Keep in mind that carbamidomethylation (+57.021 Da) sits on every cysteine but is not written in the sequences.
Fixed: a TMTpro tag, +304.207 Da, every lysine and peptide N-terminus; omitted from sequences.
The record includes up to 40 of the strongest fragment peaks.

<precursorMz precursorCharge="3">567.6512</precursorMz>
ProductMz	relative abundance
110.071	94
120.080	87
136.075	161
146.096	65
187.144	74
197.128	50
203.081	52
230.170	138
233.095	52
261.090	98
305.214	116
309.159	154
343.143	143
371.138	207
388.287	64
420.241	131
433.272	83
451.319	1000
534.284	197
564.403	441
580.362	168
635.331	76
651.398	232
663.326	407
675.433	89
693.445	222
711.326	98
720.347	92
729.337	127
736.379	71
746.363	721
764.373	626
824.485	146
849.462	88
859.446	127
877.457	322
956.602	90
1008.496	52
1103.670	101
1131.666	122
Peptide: DNETLMELK
Match confidence: 0.99
Modifications: only the fixed ones
Elemental formula: C61[13C]14H127N13[15N]4O24S
Matched intensity: 67%
Backbone bonds with an ion: 8 of 8
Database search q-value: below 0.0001
Source protein: Tropomodulin-3 (Tmod3, Q9JHJ0)
Neutral mass: 1699.932 Da
Residues the ladder does not order: none
Annotation:
451.319	y1
746.363	b4-18
764.373	b4
564.403	y2
663.326	b3
877.457	b5
693.445	y3
534.284	b2
824.485	y4
420.241	b1
859.446	b5-18
305.214	tag ion
261.090	internal ME
675.433	y3-18
849.462	a5
635.331	a3
736.379	a4
233.095	internal ME-28
1008.496	b6

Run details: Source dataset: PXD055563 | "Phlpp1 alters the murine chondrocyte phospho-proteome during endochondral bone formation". Sample organism: Mus musculus. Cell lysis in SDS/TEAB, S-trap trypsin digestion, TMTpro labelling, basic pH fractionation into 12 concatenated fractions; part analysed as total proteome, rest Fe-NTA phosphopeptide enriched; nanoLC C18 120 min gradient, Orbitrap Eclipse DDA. Conditions of this sample: material: chondrocytes; extract: total protein (unenriched); fraction: 09. The sample was digested using trypsin.